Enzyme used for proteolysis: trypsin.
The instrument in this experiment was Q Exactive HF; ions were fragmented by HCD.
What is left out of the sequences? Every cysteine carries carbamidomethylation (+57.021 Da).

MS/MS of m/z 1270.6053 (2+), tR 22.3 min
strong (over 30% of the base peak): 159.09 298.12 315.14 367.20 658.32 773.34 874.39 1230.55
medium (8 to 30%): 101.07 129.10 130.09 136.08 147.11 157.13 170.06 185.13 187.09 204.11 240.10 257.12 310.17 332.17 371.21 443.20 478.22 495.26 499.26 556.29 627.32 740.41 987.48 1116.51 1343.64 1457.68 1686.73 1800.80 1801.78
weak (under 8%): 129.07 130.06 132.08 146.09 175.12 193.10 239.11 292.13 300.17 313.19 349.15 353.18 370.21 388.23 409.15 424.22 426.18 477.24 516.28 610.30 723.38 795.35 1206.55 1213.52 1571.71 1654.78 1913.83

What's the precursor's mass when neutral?
The value is 2539.196 Da, the product of (m/z − 1.00728) and 2.

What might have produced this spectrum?
AIWQQLNDNNINELTDYQGYK
Estimated confidence: confident, 99%

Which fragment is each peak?
immonium Q = 101.07, y1-H2O = 129.10, y1-NH3 = 130.09, immonium Y = 136.08, y1 = 147.11, a2 = 157.13, immonium W = 159.09, b2 = 185.13, internal QQ = 257.12, internal YQ = 292.13, internal IW = 300.17, y2 = 310.17, internal WQ = 315.14, internal YQG = 349.15, y3 = 367.20, internal QQL = 370.21, b3 = 371.21, internal WQQ = 443.20, y4-H2O = 477.24, y4-NH3 = 478.22, y4 = 495.26, b4 = 499.26, internal IWQQ = 556.29, b5-NH3 = 610.30, b5 = 627.32, y5 = 658.32, b6-NH3 = 723.38, b6 = 740.41, y6 = 773.34, y7 = 874.39, y8 = 987.48, y9 = 1116.51, y10-NH3 = 1213.52, y10 = 1230.55, y11 = 1343.64, y12 = 1457.68, y15 = 1800.80

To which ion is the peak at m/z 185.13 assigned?
m/z 185.13 corresponds to b2, i.e. the first 2 residues (AI), charge 1+.

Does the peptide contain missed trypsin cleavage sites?
None were missed.

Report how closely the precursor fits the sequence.
Since the calculated m/z is 1270.6062, the error works out to -0.7 ppm.